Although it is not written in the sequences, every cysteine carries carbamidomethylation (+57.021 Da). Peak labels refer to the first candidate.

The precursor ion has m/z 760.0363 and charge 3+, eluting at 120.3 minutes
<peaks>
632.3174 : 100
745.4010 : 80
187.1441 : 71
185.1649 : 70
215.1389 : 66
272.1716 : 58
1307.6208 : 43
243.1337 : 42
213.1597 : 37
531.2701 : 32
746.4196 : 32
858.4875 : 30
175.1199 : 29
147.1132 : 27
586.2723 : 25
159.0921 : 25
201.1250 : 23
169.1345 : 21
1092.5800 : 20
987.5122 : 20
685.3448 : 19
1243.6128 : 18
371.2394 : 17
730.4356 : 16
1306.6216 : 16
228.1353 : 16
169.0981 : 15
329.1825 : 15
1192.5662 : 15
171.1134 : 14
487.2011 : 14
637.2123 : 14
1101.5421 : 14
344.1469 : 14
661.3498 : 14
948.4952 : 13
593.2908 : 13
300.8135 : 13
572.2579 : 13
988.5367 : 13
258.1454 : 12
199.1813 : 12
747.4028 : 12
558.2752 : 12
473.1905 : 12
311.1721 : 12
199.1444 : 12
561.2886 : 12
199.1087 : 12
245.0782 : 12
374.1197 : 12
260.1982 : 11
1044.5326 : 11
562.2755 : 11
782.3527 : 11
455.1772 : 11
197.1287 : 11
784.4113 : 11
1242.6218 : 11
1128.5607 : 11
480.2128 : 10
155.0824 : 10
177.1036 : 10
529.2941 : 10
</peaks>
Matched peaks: 175.1199 -> y(1), 272.1716 -> y(2), 371.2394 -> y(3), 531.2701 -> y(4), 632.3174 -> y(5), 745.4010 -> y(6), 858.4875 -> y(7), 243.1337 -> b(2), 487.2011 -> b(4), 586.2723 -> b(5), 685.3448 -> b(6), 784.4113 -> b(7), 215.1389 -> a(2), 558.2752 -> a(5), 344.1469 -> int. EDV, 374.1197 -> int. EED, 473.1905 -> int. EEDV
Possible sequences: {"IEEDVVVTDSGM(ox)ELLTCVPR": "almost certain, 99%"}
Modifications: oxidation on M12; Monoisotopic mass: 2277.0869 Da; Error: +0.1 ppm; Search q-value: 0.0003; Source protein: Xaa-Pro dipeptidase (Pepd, Q5I0D7); Protein positions: 451-470; Species: Rattus norvegicus; Measured neutral mass: 2277.087 Da; Residues the ladder does not order: I1-E2, E3-D4, T8-E13

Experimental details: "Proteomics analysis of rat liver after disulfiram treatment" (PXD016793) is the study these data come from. Species of origin: Rattus norvegicus. Sample details: strain: Sprague-Dawley; material: liver; treatment: none (standard diet alone); dose: 0 mg/kg body weight; medium: standard diet; time: 12 weeks. For digestion, trypsin was used. How were the spectra acquired? On Q Exactive, using HCD.